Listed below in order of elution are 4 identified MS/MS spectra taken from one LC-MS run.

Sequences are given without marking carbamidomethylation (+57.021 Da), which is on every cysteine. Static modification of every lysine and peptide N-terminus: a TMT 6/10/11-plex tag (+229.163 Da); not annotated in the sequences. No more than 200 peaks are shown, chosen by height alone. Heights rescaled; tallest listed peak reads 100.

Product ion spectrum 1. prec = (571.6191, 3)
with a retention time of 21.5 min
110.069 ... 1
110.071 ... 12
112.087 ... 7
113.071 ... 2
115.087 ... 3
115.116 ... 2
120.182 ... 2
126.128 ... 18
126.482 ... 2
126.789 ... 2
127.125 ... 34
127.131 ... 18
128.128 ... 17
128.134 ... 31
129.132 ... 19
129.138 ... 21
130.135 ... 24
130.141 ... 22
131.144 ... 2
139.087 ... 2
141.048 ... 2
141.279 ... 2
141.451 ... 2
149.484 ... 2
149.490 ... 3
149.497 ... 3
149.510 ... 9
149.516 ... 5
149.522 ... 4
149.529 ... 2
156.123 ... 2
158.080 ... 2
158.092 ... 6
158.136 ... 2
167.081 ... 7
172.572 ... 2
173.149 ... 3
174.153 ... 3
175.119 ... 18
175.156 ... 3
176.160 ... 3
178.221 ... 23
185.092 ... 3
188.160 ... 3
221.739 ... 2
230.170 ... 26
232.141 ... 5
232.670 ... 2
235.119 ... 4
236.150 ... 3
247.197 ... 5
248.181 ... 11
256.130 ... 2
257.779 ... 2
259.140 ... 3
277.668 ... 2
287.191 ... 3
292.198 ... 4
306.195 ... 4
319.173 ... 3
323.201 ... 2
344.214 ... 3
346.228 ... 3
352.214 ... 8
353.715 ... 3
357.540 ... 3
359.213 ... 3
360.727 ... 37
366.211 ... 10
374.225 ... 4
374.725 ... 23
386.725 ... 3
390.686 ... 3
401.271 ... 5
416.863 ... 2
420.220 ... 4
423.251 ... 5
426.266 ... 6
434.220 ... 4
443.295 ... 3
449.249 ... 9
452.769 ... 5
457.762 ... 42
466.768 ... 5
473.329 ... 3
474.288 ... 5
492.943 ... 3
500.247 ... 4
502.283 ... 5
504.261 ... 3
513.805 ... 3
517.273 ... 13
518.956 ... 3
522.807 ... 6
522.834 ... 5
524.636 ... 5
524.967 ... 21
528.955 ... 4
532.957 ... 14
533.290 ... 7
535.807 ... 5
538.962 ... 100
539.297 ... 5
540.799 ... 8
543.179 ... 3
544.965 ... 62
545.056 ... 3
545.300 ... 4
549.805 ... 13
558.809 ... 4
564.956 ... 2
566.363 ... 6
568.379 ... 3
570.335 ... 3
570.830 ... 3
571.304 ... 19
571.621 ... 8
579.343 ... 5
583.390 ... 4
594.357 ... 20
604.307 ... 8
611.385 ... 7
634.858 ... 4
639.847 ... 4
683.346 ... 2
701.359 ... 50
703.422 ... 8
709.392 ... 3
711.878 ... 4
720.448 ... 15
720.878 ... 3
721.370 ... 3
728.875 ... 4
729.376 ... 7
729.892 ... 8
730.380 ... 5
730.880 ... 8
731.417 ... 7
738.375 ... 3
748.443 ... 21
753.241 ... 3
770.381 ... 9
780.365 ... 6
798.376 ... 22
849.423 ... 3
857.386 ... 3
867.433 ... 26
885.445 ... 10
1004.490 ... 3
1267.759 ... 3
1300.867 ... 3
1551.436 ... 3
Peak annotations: y(1) +R (175.119) | y(3) +GS (319.173) | y(4) +T (420.220) | y(5) +P (517.273) | y(5)^2 (259.140) | y(6) +S (604.307) | y(7) +P (701.359) | b(1) +G (287.191) | b(2) +R (443.295) | b(4) +PA (611.385) | b(4)^2 (306.195) | b(5) +H (748.443) | b(5)^2 (374.725) | b(6)^2 +P (423.251) | y(1)-NH3 (158.092) | y(5)-NH3 (500.247) | y(7)-H2O (683.346) | y(8)-H3PO4 (770.381) | y(9)-H3PO4 (867.433) | y(9)-H3PO4^2 (434.220) | y(10)-H3PO4 (1004.490) | b(2)-NH3 (426.266) | b(4)-NH3 (594.357) | b(5)-NH3 (731.417) | b(5)-NH3^2 (366.211) | b(7)-H3PO4^2 (457.762) | b(9)-H3PO4^2 (549.805) | b(13)-H3PO4^2 (720.878) | a(4) (583.390) | a(5) (720.448) | p-H3PO4^3 (538.962) | p^3 (571.621) | int. PS-H2O (167.081) | int. PS (185.092) | int. HP (235.119) | int. PTG (256.130) | Imm-H (110.071) | Imm-R-NH3 (112.087) | whole tag (230.170) | reporter ion (126.128) | reporter ion (127.125) | reporter ion (127.131) | reporter ion (128.128) | reporter ion (128.134) | reporter ion (129.132) | reporter ion (129.138) | reporter ion (130.135) | reporter ion (130.141) | reporter ion (131.144) | p-H3PO4^3+i (539.297)
Peptide call: GRPAHPS[Phospho]PSPTGSR (99%)

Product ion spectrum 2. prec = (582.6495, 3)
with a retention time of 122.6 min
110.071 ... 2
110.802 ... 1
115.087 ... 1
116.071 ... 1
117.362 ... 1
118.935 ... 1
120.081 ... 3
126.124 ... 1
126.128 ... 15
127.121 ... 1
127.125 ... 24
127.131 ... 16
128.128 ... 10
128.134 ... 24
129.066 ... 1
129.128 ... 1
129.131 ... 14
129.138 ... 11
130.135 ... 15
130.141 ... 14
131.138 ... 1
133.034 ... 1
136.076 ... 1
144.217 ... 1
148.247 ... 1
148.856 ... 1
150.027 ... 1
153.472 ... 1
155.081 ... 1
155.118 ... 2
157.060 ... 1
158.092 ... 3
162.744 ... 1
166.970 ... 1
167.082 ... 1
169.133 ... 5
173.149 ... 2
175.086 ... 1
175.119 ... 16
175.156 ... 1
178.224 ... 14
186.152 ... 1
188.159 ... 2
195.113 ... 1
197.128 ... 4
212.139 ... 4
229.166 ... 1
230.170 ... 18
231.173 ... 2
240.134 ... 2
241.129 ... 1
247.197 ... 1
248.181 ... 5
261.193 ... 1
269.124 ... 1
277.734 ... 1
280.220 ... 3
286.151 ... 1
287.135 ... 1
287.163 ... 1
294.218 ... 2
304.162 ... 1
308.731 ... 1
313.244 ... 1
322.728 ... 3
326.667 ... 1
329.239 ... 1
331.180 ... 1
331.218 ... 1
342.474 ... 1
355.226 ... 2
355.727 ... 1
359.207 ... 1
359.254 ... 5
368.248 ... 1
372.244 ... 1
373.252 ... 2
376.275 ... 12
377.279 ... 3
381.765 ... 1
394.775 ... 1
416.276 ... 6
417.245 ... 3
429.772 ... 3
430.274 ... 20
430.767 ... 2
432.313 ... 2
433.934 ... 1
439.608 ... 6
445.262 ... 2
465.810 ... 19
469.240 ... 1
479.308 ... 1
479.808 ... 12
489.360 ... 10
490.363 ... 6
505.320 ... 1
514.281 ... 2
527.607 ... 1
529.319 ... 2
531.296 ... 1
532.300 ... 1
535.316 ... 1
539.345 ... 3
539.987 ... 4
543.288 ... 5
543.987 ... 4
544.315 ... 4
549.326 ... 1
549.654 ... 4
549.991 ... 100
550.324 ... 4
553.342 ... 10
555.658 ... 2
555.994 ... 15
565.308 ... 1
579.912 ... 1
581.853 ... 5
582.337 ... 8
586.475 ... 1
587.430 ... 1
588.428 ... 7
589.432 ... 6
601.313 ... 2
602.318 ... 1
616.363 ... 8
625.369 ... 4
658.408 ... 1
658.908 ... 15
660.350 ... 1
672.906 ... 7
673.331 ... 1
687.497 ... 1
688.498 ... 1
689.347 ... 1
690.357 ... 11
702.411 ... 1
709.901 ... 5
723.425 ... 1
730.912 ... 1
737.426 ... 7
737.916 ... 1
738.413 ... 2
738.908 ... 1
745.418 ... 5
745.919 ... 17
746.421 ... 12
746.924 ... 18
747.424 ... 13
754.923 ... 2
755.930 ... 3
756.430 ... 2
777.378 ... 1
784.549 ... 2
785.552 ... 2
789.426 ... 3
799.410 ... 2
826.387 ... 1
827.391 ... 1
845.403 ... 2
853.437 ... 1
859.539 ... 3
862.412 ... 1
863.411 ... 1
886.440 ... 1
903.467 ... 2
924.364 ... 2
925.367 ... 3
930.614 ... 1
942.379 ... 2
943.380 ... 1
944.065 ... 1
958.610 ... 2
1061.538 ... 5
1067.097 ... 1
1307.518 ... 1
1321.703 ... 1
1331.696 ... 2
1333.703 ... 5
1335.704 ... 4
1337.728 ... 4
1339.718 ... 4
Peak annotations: y(1) +R (175.119) | y(2) +E (304.162) | y(3) +L (417.245) | b(1) +K (587.430) | b(1)^2 (294.218) | b(2)^2 +G (322.728) | b(3)^2 +T (373.252) | b(4) +N (859.539) | b(4)^2 (430.274) | b(5) +V (958.610) | b(5)^2 (479.808) | b(6)^2 +F (553.342) | y(1)-NH3 (158.092) | y(2)-H2O (286.151) | y(2)-NH3 (287.135) | y(5)-H3PO4 (543.288) | y(6)-H3PO4 (690.357) | y(7)-H3PO4 (789.426) | y(8)-H3PO4 (903.467) | y(10)-H3PO4 (1061.538) | b(8)-H3PO4^2 (616.363) | b(9)-H3PO4^2 (672.906) | b(10)-H3PO4^2 (737.426) | a(5) (930.614) | p-H3PO4^3 (549.991) | Imm-F (120.081) | whole tag (230.170) | reporter ion (126.124) | reporter ion (126.128) | reporter ion (127.121) | reporter ion (127.125) | reporter ion (127.131) | reporter ion (128.128) | reporter ion (128.134) | reporter ion (129.128) | reporter ion (129.131) | reporter ion (129.138) | reporter ion (130.135) | reporter ion (130.141) | reporter ion (131.138) | whole tag+i (231.173) | p-H3PO4^3+i (550.324)
Peptide call: KGTNVFGS[Phospho]LER (99%)

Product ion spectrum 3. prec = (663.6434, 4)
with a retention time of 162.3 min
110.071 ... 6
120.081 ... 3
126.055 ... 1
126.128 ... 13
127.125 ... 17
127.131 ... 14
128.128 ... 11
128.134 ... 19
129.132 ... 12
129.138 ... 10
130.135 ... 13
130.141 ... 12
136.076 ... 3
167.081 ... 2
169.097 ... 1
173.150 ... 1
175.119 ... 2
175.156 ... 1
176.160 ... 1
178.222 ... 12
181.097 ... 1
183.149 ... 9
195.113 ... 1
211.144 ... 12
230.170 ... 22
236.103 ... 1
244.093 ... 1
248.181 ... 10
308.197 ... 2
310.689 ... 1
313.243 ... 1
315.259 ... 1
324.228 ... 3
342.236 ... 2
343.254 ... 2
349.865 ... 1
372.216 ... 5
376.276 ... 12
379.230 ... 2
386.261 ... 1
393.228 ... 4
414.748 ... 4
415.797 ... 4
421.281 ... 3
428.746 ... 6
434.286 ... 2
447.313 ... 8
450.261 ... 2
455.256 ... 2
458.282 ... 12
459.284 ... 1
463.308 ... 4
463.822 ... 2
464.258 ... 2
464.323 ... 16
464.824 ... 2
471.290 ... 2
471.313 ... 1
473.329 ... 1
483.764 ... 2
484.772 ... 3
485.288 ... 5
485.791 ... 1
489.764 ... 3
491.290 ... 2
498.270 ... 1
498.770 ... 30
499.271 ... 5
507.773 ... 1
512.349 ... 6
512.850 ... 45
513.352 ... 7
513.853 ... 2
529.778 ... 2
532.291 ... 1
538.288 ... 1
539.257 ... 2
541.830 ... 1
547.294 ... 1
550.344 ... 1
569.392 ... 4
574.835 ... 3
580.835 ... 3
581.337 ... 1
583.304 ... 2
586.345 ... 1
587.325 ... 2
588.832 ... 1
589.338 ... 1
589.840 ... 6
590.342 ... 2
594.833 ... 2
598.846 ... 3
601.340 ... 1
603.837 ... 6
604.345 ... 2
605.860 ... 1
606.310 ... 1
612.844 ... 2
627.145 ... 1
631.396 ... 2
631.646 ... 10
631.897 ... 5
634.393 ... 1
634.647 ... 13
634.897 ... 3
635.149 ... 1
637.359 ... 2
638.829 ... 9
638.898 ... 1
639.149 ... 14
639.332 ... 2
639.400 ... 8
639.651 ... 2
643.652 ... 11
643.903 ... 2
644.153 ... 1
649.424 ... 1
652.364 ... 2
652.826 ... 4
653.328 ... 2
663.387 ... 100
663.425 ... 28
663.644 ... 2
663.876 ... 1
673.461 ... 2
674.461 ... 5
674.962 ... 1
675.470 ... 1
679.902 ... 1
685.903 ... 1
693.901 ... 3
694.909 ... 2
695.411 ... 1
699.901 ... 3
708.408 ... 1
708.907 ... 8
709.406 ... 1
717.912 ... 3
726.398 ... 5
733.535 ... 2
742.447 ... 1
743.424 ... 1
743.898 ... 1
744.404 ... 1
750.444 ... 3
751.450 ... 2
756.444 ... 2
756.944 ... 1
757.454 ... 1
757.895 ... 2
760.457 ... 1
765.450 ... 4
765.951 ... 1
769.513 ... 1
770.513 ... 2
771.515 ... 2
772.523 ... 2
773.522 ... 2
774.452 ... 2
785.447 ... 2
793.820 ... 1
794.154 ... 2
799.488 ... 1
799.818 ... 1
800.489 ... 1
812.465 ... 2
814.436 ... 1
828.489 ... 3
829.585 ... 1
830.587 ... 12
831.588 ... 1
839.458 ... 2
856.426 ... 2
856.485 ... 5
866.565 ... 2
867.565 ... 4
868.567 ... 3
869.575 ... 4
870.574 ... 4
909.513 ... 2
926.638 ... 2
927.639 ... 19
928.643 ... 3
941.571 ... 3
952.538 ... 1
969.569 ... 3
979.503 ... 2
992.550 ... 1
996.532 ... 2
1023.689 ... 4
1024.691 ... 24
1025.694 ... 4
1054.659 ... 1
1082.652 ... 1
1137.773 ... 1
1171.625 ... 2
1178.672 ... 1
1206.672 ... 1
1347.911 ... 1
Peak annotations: y(1) +K (376.276) | y(2) +K (733.535) | y(3) +P (830.587) | y(3)^2 (415.797) | y(4) +P (927.639) | y(4)^2 (464.323) | y(5) +P (1024.691) | y(5)^2 (512.850) | y(5)^3 (342.236) | y(6) +L (1137.773) | y(6)^2 (569.392) | y(8) +PL (1347.911) | y(8)^2 (674.461) | b(1) +L (343.254) | b(2) +D (458.282) | b(3) +E (587.325) | b(4) +R (743.424) | b(4)^2 (372.216) | b(6)^2 +PS (464.258) | b(9)^2 +S[Phospho]PI (652.826) | b(11)^2 +PL (757.895) | b(12)^2 +L (814.436) | b(4)-NH3 (726.398) | b(6)-H2O^2 (455.256) | b(7)-H3PO4 (996.532) | b(7)-H3PO4^2 (498.770) | b(8)-H3PO4^2 (547.294) | b(9)-H3PO4 (1206.672) | b(9)-H3PO4^2 (603.837) | b(10)-H3PO4^2 (652.364) | b(11)-H3PO4^2 (708.907) | b(12)-H3PO4^2 (765.450) | a(1) (315.259) | p-H3PO4^4 (639.149) | p^4 (663.644) | int. PI-CO (183.149) | int. PP (195.113) | int. PI (211.144) | int. PIP (308.197) | int. IPL (324.228) | int. PIPL (421.281) | int. PPPK (649.424) | whole tag (230.170) | reporter ion (126.128) | reporter ion (127.125) | reporter ion (127.131) | reporter ion (128.128) | reporter ion (128.134) | reporter ion (129.132) | reporter ion (129.138) | reporter ion (130.135) | reporter ion (130.141) | b(2)+i (459.284) | y(4)^2+i (464.824) | b(7)-H3PO4^2+i (499.271) | y(5)^2+i (513.352) | y(5)^2+2i (513.853) | p-H3PO4^4+i (639.400) | p-H3PO4^4+2i (639.651) | b(9)^2+i (653.328) | y(8)^2+i (674.962) | b(11)-H3PO4^2+i (709.406) | b(12)-H3PO4^2+i (765.951) | y(3)+i (831.588) | y(4)+i (928.643) | y(5)+i (1025.694)
Peptide call: LDERPSS[Phospho]PIPLLPPPKK (90%); or LDERPS[Phospho]SPIPLLPPPKK (10%)
Too few site-determining ions to place the modification firmly.

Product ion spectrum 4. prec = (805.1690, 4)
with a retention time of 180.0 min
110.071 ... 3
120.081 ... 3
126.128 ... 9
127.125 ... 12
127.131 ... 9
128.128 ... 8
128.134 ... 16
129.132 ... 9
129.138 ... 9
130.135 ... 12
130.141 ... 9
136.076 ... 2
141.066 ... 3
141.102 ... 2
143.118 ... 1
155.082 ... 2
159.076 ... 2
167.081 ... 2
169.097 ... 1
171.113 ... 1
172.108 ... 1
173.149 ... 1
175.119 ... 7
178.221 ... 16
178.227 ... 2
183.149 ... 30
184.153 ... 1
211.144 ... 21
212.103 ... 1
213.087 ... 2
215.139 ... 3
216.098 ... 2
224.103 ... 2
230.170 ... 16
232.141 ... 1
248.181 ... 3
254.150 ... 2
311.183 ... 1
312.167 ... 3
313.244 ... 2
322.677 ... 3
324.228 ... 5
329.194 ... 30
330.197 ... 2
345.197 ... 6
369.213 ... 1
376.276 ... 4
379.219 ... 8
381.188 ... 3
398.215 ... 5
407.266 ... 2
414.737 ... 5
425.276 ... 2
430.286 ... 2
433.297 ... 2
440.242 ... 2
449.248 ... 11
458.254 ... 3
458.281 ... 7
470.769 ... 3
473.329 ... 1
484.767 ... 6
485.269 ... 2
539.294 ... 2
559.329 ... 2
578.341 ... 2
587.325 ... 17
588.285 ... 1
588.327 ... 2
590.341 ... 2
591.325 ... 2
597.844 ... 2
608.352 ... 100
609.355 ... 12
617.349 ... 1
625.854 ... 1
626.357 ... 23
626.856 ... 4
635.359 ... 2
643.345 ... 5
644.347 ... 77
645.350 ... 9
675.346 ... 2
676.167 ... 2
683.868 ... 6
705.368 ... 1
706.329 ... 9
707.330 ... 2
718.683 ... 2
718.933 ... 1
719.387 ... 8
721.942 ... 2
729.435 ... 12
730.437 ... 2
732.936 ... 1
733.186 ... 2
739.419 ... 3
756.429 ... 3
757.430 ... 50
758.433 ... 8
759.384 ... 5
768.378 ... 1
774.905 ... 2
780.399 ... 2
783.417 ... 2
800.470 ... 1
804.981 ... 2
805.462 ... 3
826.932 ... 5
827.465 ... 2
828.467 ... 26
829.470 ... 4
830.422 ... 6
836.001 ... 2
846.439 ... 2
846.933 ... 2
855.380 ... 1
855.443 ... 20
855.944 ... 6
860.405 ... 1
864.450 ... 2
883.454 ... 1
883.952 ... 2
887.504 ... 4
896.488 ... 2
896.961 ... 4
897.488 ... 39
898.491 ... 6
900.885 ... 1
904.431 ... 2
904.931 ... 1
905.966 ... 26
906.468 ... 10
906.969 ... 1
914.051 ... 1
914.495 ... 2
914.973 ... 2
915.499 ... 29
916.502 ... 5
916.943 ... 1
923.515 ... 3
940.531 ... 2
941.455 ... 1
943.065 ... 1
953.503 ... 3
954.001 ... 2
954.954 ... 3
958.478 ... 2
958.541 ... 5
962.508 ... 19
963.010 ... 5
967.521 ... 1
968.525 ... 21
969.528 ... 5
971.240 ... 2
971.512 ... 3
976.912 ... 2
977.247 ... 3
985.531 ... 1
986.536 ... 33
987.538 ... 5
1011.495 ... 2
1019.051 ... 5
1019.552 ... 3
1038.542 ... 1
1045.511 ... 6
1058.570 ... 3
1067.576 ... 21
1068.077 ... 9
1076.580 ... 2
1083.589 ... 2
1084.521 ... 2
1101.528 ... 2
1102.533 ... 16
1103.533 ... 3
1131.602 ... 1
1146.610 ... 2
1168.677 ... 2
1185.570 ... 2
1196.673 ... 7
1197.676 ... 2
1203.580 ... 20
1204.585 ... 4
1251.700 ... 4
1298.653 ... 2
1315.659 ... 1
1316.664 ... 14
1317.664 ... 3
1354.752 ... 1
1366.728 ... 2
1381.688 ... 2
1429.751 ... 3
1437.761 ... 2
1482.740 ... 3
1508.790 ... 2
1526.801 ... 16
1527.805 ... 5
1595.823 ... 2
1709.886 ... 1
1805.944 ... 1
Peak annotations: y(1) +R (175.119) | y(2) +G (232.141) | y(3) +P (329.194) | y(6) +PLS[Phospho] (706.329) | y(11)^2 (675.346) | y(13)^2 +AD (768.378) | y(16)^2 +GSQ (904.431) | y(17)^2 +T (954.954) | y(18)^2 +I (1011.495) | b(1) +D (345.197) | b(2) +L (458.281) | b(3) +E (587.325) | b(4) +G (644.347) | b(5) +L (757.430) | b(6) +A (828.467) | b(7) +S (915.499) | b(8) +A (986.536) | b(9) +P (1083.589) | b(10) +I (1196.673) | y(3)-H2O (311.183) | y(3)-NH3 (312.167) | y(4)-H3PO4 (398.215) | y(6)-H3PO4 (608.352) | y(8)-H3PO4 (780.399) | y(10)-H3PO4^2 (597.844) | y(11)-H3PO4 (1251.700) | y(11)-H3PO4^2 (626.357) | y(12)-H3PO4 (1366.728) | y(12)-H3PO4^2 (683.868) | y(13)-H3PO4 (1437.761) | y(13)-H3PO4^2 (719.387) | y(14)-H3PO4^2 (783.417) | y(15)-H3PO4^2 (826.932) | y(16)-H3PO4 (1709.886) | y(16)-H3PO4^2 (855.443) | y(17)-H3PO4^2 (905.966) | y(18)-H3PO4^2 (962.508) | y(19)-H3PO4^2 (1019.051) | y(20)-H3PO4^2 (1067.576) | y(22)-H3PO4^2 (1146.610) | b(5)-H2O (739.419) | b(7)-H2O (897.488) | b(8)-H2O (968.525) | a(2) (430.286) | a(3) (559.329) | a(5) (729.435) | a(6) (800.470) | a(7) (887.504) | a(8) (958.541) | a(10) (1168.677) | int. AS-H2O (141.066) | int. AP-CO (141.102) | int. GL-CO (143.118) | int. PG (155.082) | int. AS (159.076) | int. AP (169.097) | int. GL (171.113) | int. PI-CO (183.149) | int. PI (211.144) | int. DP (213.087) | int. IT (215.139) | int. SQ (216.098) | int. PII (324.228) | int. SAPI (369.213) | int. PIIT (425.276) | whole tag (230.170) | reporter ion (126.128) | reporter ion (127.125) | reporter ion (127.131) | reporter ion (128.128) | reporter ion (128.134) | reporter ion (129.132) | reporter ion (129.138) | reporter ion (130.135) | reporter ion (130.141) | int. PI-CO+i (184.153) | y(3)+i (330.197) | b(3)+i (588.327) | y(6)-H3PO4+i (609.355) | y(11)-H3PO4^2+i (626.856) | b(4)+i (645.350) | y(6)+i (707.330) | a(5)+i (730.437) | b(5)+i (758.433) | b(6)+i (829.470) | y(16)-H3PO4^2+i (855.944) | b(7)-H2O+i (898.491) | y(16)^2+i (904.931) | y(17)-H3PO4^2+i (906.468) | y(17)-H3PO4^2+2i (906.969) | b(7)+i (916.502) | y(18)-H3PO4^2+i (963.010) | b(8)-H2O+i (969.528) | b(8)+i (987.538) | y(19)-H3PO4^2+i (1019.552) | y(20)-H3PO4^2+i (1068.077) | b(10)+i (1197.676)
Peptide call: DLEGLASAPIITGSQADGGKGDPLS[Phospho]PGR (99%)

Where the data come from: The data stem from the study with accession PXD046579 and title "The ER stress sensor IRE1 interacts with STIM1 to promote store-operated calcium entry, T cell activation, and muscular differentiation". Material from Mus musculus was analysed. Phosphoproteomic comparison of IRE1 knockout mouse embryonic fibroblasts with knockout cells re-expressing HA-tagged IRE1, grown in 25 mM glucose medium. Biological replicates of both genotypes were TMT-labelled, pooled and analysed in a single multiplexed run after phosphopeptide enrichment. Lysis, trypsin digestion, TMT labelling, pooling, Fe-NTA phosphopeptide enrichment; nanoLC C18 180 min gradient on Orbitrap Fusion Lumos, DDA with HCD MS2 in Orbitrap. Conditions of this sample: strain: mouse embryonic fibroblasts; material: cells; medium: 25 mM glucose medium; extract: Fe-NTA phosphopeptide enrichment; mixed genotypes: IRE1 knockout and IRE1 knockout with IRE1-HA re-expression. Digest: trypsin. Setup: Orbitrap Fusion Lumos, HCD.